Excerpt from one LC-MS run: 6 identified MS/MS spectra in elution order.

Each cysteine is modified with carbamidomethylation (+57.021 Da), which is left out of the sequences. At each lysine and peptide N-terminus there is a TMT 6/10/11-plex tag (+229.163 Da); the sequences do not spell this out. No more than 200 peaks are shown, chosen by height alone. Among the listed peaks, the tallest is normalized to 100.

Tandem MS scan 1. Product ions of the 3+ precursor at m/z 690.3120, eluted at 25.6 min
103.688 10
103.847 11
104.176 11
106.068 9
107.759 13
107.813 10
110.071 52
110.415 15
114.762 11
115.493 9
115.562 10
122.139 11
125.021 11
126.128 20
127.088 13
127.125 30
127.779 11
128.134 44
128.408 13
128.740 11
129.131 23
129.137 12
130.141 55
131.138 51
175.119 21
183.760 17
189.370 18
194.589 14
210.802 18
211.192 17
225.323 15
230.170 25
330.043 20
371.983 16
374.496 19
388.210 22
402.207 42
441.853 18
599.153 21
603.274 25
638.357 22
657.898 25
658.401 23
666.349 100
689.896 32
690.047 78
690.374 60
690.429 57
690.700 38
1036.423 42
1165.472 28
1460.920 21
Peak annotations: y1 +R 175.119; y8 1036.423; y9 +E 1165.472; b3 +CLY 666.349; b4++ +H 402.207; b8++ 603.274; a3 638.357; imm H 110.071; intact tag 230.170; reporter 126.128; reporter 127.125; reporter 128.134; reporter 129.131; reporter 129.137; reporter 130.141; reporter 131.138
Match: CLYHTEGDQCQLCR
Confidence: 0.90
Other contenders: none found
Matched intensity: 45%
Species: Felis catus

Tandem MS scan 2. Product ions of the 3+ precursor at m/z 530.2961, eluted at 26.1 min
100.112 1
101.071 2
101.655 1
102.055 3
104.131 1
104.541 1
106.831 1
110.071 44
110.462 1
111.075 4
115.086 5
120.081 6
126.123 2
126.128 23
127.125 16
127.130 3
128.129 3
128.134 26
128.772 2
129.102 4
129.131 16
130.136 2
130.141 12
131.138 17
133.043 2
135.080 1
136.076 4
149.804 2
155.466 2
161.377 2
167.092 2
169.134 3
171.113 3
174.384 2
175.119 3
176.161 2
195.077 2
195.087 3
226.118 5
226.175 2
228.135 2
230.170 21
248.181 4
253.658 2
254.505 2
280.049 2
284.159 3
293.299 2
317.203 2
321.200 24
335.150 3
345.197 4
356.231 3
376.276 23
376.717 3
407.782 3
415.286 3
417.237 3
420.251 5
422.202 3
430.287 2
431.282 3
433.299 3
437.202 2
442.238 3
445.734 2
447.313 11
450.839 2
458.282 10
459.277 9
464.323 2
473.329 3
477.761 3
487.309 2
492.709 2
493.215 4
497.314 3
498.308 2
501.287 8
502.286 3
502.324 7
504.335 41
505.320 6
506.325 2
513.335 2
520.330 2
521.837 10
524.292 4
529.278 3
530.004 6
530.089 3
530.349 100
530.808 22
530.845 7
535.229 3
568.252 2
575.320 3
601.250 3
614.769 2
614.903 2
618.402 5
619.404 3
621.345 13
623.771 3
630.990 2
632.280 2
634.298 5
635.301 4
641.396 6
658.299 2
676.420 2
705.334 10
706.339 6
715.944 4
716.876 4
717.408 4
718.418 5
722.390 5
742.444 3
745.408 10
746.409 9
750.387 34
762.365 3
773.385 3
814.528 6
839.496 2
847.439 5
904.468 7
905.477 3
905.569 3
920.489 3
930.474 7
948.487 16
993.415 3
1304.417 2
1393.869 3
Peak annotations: y1 +K 376.276; y2 +A 447.313; y3 +G 504.335; y4 +H 641.396; y4++ 321.200; y5 +T 742.444; y6 +P 839.496; y6++ 420.251; b1 +D 345.197; b2 +L 458.282; b3 +Y 621.345; b4 +E 750.387; b5 +P 847.439; b6 +T 948.487; y3-NH3 487.309; b6-H2O 930.474; a1 317.203; a2 430.287; a4 722.390; a6 920.489; p-H2O+++ 524.292; internal-HG-CO 167.092; internal-HG 195.087; imm E 102.055; imm H 110.071; imm Y 136.076; intact tag 230.170; reporter 126.123; reporter 126.128; reporter 127.125; reporter 127.130; reporter 128.129; reporter 128.134; reporter 129.131; reporter 130.136; reporter 130.141; reporter 131.138; imm H iso1 111.075
Match: DLYEPTHGAK
Confidence: 0.99
Other contenders: none found
Matched intensity: 48%
Species: Felis catus

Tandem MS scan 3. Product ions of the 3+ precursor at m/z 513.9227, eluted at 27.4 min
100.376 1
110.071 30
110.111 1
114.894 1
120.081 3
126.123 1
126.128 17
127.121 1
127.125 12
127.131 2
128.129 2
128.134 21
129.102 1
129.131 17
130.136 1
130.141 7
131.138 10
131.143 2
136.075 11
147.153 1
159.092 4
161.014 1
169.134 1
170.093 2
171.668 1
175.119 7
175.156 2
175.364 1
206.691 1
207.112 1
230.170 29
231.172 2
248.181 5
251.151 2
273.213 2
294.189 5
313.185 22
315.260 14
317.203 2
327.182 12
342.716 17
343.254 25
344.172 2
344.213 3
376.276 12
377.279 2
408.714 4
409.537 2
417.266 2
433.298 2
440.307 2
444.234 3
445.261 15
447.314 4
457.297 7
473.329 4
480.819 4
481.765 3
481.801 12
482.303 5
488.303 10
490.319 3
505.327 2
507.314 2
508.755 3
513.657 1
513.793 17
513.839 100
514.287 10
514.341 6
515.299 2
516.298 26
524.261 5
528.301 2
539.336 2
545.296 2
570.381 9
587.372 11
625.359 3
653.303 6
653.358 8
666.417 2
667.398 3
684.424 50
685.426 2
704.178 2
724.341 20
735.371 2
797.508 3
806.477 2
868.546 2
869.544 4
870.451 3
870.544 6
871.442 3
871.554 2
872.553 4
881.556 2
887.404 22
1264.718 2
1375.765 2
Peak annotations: y1 +R 175.119; y3 +YW 524.261; y4 +E 653.303; y5 +A 724.341; y6 +Y 887.404; b1 +S 317.203; b2 +Q 445.261; b3 +A 516.298; b4 +H 653.358; b4++ 327.182; b5++ +Y 408.714; b6++ +A 444.234; b7++ +E 508.755; y2-NH3 344.172; a2 417.266; a3 488.303; a4 625.359; imm H 110.071; imm Y 136.075; imm W 159.092; intact tag 230.170; reporter 126.123; reporter 126.128; reporter 127.121; reporter 127.125; reporter 127.131; reporter 128.129; reporter 128.134; reporter 129.131; reporter 130.136; reporter 130.141; reporter 131.138; reporter 131.143; intact tag iso1 231.172
Match: SQAHYAEYWR
Confidence: 0.99
Other contenders: none found
Matched intensity: 43%
Species: Felis catus

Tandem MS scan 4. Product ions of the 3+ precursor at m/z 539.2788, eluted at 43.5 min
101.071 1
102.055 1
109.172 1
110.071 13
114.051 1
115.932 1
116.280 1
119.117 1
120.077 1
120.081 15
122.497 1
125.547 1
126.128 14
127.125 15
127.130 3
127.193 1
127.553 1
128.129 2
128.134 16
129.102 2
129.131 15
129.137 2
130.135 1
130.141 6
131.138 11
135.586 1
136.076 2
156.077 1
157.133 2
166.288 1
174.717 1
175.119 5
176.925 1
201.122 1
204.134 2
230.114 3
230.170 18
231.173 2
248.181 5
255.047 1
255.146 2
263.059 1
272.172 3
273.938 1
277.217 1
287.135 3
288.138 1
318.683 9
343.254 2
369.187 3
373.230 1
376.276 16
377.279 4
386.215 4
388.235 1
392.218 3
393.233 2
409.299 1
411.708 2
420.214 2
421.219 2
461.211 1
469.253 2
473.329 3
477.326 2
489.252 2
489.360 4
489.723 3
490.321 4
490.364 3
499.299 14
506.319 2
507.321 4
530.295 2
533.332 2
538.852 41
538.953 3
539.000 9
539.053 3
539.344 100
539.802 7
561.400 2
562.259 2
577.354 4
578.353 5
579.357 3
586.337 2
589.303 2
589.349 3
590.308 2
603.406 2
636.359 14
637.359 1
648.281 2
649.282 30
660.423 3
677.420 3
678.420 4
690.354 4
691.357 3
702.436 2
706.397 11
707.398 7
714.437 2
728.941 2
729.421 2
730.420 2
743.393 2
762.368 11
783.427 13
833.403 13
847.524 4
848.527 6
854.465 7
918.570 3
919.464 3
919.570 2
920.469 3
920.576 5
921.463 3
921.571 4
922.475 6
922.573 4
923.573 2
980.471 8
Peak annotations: y1 +R 175.119; y2 +P 272.172; y3 +N 386.215; y4 +L 499.299; y5 +H 636.359; y5++ 318.683; y6 +F 783.427; y6++ 392.218; y7 +A 854.465; b4 649.282; b5 +I 762.368; b6 +A 833.403; b7 +F 980.471; y2-NH3 255.146; y3-NH3 369.187; internal-IAFH 469.253; imm H 110.071; imm F 120.081; intact tag 230.170; reporter 126.128; reporter 127.125; reporter 127.130; reporter 128.129; reporter 128.134; reporter 129.131; reporter 129.137; reporter 130.135; reporter 130.141; reporter 131.138; intact tag iso1 231.173; y5 iso1 637.359
Match: CGSDIAFHLNPR
Confidence: 0.99
Other contenders: none found
Matched intensity: 42%

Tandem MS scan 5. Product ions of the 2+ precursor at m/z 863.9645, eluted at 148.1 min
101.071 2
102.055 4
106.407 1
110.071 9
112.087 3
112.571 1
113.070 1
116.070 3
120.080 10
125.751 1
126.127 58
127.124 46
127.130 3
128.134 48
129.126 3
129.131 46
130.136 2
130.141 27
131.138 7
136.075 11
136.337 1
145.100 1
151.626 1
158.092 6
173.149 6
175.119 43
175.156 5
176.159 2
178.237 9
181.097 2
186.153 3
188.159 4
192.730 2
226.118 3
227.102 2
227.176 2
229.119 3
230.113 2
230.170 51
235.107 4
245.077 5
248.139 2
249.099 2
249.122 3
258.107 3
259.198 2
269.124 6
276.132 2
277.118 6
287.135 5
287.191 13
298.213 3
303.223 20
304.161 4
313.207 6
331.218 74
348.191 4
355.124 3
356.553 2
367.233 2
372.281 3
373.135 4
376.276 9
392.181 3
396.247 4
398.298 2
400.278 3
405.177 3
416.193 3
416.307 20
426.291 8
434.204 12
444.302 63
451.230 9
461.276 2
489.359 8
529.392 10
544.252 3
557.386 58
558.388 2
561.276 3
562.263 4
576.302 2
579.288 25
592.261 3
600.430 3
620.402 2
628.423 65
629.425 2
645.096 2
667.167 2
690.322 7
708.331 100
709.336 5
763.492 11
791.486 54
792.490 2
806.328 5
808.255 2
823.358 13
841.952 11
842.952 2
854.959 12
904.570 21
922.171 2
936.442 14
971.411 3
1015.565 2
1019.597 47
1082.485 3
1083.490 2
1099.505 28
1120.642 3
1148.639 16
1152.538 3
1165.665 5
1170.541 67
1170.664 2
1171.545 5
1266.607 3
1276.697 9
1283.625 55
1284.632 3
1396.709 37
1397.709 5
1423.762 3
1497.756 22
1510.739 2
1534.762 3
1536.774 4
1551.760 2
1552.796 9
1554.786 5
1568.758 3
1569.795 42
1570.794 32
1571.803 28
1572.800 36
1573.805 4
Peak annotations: y1 +R 175.119; y2 +E 304.161; y3 +F 451.230; y4 +Q 579.288; y5 +E 708.331; y6 +D 823.358; y7 +I 936.442; y8 +Y 1099.505; y9 +A 1170.541; y10 +I 1283.625; y11 +I 1396.709; b1 +T 331.218; b2 +I 444.302; b3 +I 557.386; b4 +A 628.423; b5 +Y 791.486; b6 +I 904.570; b7 +D 1019.597; b8 +E 1148.639; b9 +Q 1276.697; b10 +F 1423.762; b11 +E 1552.796; y1-NH3 158.092; y2-NH3 287.135; y3-NH3 434.204; y4-H2O 561.276; y4-NH3 562.263; y5-H2O 690.322; y6-NH3 806.328; y8-NH3 1082.485; y9-H2O 1152.538; y10-NH3 1266.607; b2-H2O 426.291; a1 303.223; a2 416.307; a3 529.392; a4 600.430; a5 763.492; a8 1120.642; p-H2O++ 854.959; internal-II 227.176; internal-ID 229.119; internal-EQ-CO 230.113; internal-AY 235.107; internal-DE 245.077; internal-QF-CO 248.139; internal-FE-CO 249.122; internal-EQ 258.107; internal-QF 276.132; internal-FE 277.118; internal-IIA 298.213; internal-IAY 348.191; internal-DEQ-H2O 355.124; internal-DEQ 373.135; internal-YID 392.181; internal-EQF 405.177; internal-IIAY 461.276; imm Q 101.071; imm E 102.055; imm R-NH3 112.087; imm F 120.080; imm Y 136.075; intact tag 230.170; reporter 126.127; reporter 127.124; reporter 127.130; reporter 128.134; reporter 129.126; reporter 129.131; reporter 130.136; reporter 130.141; reporter 131.138; b3 iso1 558.388; b4 iso1 629.425; y5 iso1 709.336; b5 iso1 792.490; y8-NH3 iso1 1083.490; y9 iso1 1171.545; y10 iso1 1284.632; y11 iso1 1397.709
Match: TIIAYIDEQFER
Confidence: 0.99
Other contenders: none found
Matched intensity: 79%
Species: Felis catus

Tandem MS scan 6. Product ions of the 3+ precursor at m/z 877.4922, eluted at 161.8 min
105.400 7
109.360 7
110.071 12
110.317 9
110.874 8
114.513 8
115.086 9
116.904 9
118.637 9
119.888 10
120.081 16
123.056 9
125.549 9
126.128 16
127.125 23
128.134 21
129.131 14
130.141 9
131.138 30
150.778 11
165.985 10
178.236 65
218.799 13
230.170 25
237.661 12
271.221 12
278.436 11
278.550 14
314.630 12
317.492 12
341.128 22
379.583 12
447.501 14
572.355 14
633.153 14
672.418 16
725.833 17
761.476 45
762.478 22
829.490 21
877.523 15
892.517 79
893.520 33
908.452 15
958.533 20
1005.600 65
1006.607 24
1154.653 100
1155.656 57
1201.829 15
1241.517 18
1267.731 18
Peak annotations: y5 572.355; y8 +SAV 829.490; y9 +E 958.533; y11 +PV 1154.653; y12 +L 1267.731; b5 761.476; b6 +M 892.517; b7 +L 1005.600; imm F 120.081; intact tag 230.170; reporter 126.128; reporter 127.125; reporter 128.134; reporter 129.131; reporter 130.141; reporter 131.138; b5 iso1 762.478; b6 iso1 893.520; b7 iso1 1006.607; y11 iso1 1155.656
Match: ILSFAMLPCTLPVESAVAVVQR
Confidence: 0.90
Other contenders: none found
Matched intensity: 60%
Species: Felis catus

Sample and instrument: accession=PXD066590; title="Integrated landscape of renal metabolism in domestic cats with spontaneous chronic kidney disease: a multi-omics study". Sample species: Felis catus. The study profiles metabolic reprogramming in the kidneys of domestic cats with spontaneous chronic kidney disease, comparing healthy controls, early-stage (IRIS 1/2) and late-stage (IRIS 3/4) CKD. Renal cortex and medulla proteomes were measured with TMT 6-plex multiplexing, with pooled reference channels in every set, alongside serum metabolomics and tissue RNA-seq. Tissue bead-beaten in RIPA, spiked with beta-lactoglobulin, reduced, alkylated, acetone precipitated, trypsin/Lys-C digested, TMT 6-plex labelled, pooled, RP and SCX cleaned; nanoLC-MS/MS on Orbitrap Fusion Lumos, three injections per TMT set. Proteins were digested with trypsin. Data acquired on Orbitrap Fusion Lumos.